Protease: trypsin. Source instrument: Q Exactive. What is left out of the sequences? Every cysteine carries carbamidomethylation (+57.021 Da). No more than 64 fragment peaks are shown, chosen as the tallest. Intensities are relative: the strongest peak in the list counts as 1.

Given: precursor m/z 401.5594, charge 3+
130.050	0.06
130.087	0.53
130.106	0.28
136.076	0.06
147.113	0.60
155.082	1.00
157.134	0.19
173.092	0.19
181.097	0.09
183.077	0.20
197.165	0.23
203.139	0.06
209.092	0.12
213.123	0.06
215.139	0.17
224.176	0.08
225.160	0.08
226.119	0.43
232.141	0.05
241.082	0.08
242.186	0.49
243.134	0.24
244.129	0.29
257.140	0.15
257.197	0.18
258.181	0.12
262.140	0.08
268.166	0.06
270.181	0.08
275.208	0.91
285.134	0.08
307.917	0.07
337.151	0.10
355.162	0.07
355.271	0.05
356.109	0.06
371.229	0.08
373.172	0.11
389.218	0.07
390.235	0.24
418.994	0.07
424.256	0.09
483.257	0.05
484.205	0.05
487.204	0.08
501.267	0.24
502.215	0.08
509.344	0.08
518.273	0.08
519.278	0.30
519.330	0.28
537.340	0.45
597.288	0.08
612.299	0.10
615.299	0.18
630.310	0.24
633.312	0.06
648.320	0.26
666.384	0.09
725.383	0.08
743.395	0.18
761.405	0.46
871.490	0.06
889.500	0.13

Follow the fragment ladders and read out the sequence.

Charge 3+ and m/z 401.5594 put the neutral mass of the precursor at 1201.656 Da.

We read the y series from the C-terminus, starting from water plus a proton (19.018):
y1 147.113: +128.095 = K
y2 275.208: +128.095 = K
y3 390.235: +115.027 = D
y4 519.278: +129.043 = E
y5 648.320: +129.042 = E
y6 761.405: +113.085 = L/I
y7 889.500: +128.095 = K
Remainder from the last y ion to MH+: 313.16 = an unresolved gap

What the steps support is [313.16 Da]KLEEDKK; they leave the rest open. Each L may be isoleucine.

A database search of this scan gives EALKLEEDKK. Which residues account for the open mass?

313.16 = EAL (calculated 313.164)
Calculated mass 1201.655 Da; observed 1201.656 Da.

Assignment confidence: near certain
Explained peaks:
y2+	275.208
y1+	147.113
y1-NH3+	130.087
int. LK	242.186
y6+	761.405
b5-H2O+	537.340
y4+	519.278
int. DK	244.129
y5+	648.320
y5-H2O+	630.310
y4-H2O+	501.267
int. LE	243.134
y3+	390.235
b2-H2O+	183.077
a2+	173.092
y2-H2O+	257.197
y6-H2O+	743.395
int. LE-CO	215.139
y7+	889.500
y2-NH3+	258.181
int. EDK	373.172
b6-H2O+	666.384
b4-H2O+	424.256
int. EEDK	502.215
int. LEED	487.204
int. KLE	371.229
int. EDK-H2O	355.162
b4-NH3++	213.123
y7-H2O+	871.490
int. LKL	355.271